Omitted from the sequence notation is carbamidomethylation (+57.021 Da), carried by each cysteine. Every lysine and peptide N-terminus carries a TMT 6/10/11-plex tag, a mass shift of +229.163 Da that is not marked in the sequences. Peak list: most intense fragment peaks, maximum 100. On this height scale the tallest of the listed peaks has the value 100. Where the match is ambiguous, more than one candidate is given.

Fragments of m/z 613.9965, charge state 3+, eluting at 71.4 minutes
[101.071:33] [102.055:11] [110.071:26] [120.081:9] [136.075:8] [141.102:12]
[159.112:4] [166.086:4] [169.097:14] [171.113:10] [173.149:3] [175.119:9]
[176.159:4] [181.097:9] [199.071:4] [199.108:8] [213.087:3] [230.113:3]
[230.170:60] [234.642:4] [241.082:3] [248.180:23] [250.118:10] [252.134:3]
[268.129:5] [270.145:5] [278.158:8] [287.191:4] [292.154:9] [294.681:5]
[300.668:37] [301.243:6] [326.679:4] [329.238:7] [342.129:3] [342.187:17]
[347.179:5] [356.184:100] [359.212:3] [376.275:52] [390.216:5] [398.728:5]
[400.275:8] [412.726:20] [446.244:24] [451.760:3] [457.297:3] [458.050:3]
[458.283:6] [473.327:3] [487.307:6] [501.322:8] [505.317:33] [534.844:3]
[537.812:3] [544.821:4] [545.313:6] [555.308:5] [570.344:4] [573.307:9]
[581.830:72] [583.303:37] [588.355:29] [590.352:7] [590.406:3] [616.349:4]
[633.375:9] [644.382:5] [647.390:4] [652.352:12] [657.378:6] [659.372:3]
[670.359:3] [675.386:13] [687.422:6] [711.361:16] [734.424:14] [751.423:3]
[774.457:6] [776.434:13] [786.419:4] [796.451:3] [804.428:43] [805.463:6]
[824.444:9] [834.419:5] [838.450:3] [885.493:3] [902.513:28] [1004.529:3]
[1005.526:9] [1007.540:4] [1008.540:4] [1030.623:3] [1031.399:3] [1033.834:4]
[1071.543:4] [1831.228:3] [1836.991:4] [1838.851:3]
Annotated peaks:
102.055 immonium E
230.170 whole tag
287.191 b1
294.681 y3-CH4SO++
326.679 y3++
376.275 y1
400.275 b2
473.327 a3
487.307 y2-H2O
501.322 b3
505.317 y2
570.344 b4-H2O
583.303 y8++
588.355 b4
647.390 a5
652.352 y3
657.378 b5-H2O
675.386 b5
687.422 y4-CH4SO
751.423 y4
774.457 y5-CH4SO
776.434 a6
786.419 b6-H2O
804.428 b6
838.450 y5
1071.543 b9-H2O
Suggested sequence: GLTSSEPTSVM(ox)EK (secure, 99%)
PTMs: oxidation on M11 | Error: -1.3 ppm | Intensity explained: 34% | Bonds covered: 11 of 12 | Observed mass: 1838.968 Da | Residues the ladder does not order: P7-T8
Likely co-fragmented peptide: TDHQLLPATQEK (3+, m/z 613.68): b2 446.244, y3 633.375, b4 711.361, y4 734.424, y5 805.463, b5 824.444, y6 902.513

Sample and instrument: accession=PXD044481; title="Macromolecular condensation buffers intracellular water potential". The sample was taken from Mus musculus. Experimental condition: material: primary lung fibroblasts; tmt channels: control, hypoosmotic, hyperosmotic, low temperature, high temperature (duplicates) mixed in one run. Enzymatic digestion was performed using trypsin. The measurements used Q Exactive as the mass spectrometer and HCD for fragmentation.